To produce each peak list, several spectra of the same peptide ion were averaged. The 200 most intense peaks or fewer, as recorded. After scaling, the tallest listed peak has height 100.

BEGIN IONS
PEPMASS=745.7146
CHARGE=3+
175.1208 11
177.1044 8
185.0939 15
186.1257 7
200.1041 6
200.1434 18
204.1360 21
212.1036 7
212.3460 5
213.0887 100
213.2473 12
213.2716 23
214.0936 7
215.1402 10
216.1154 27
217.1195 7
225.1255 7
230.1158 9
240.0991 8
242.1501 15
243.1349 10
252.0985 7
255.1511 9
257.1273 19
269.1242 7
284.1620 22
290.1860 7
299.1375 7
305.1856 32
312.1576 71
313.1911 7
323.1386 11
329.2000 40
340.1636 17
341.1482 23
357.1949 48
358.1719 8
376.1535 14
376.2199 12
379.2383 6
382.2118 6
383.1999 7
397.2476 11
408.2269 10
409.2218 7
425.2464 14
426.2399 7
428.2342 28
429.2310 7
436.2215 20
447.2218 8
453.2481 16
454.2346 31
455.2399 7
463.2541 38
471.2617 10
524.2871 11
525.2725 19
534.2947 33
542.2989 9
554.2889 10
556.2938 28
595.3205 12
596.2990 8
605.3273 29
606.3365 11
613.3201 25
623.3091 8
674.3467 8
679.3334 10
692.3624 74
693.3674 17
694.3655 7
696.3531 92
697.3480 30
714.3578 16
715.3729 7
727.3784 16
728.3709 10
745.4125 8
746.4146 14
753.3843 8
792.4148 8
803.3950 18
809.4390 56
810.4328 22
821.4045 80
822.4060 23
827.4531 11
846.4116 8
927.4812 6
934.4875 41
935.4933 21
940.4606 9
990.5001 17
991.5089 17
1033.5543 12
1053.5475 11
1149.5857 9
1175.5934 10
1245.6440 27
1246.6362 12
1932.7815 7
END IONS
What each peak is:
204.1360	y2 +GK
305.1856	y3 +T
376.2199	y4 +A
463.2541	y5 +S
534.2947	y6 +A
605.3273	y7 +A
692.3624	y8 +S
821.4045	y9 +E
934.4875	y10 +I
1033.5543	y11 +V
1245.6440	y13 +PD
623.3091	y13(2+)
357.1949	b2 +[Carbamidomethyl]-WL
428.2342	b3 +A
556.2938	b4 +Q
613.3201	b5 +G
714.3578	b6 +T
827.4531	b7 +I
990.5001	b8 +Y
186.1257	y2-H2O
674.3467	y8-H2O
803.3950	y9-H2O
596.2990	b5-NH3
696.3531	b6-H2O
697.3480	b6-NH3
809.4390	b7-H2O
216.1154	a1
329.2000	a2
185.0939	int PD-CO
200.1041	int AQ
212.1036	int SAA-H2O
213.0887	int PD
215.1402	int TI
225.1255	int IE-H2O
230.1158	int SAA
243.1349	int IE
257.1273	int AQG
312.1576	int PDV
313.1911	int LAQ
358.1719	int AQGT
376.1535	int YPD
425.2464	int PDVI
429.2310	int VIES
554.2889	int PDVIE
214.0936	int PD iso1
217.1195	a1 iso1
606.3365	y7 iso1
693.3674	y8 iso1
694.3655	y8 iso2
715.3729	b6 iso1
810.4328	b7-H2O iso1
822.4060	y9 iso1
935.4933	y10 iso1
991.5089	b8 iso1
1246.6362	y13 iso1
Call: [Carbamidomethyl]-WLAQGTIYPDVIESAASATGK (99%)
Mods: carbamidomethylation on the N-terminus
Cleavages seen: 17 of 20
Protein: GMP synthase [glutamine-hydrolyzing] (guaA, P04079)
Residues: 331-351
Species: Escherichia coli
Residues whose order the peaks leave open: W1-L2, P9-D10, G20-K21

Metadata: Origin (species): Escherichia coli. MS2 fragmentation method: HCD.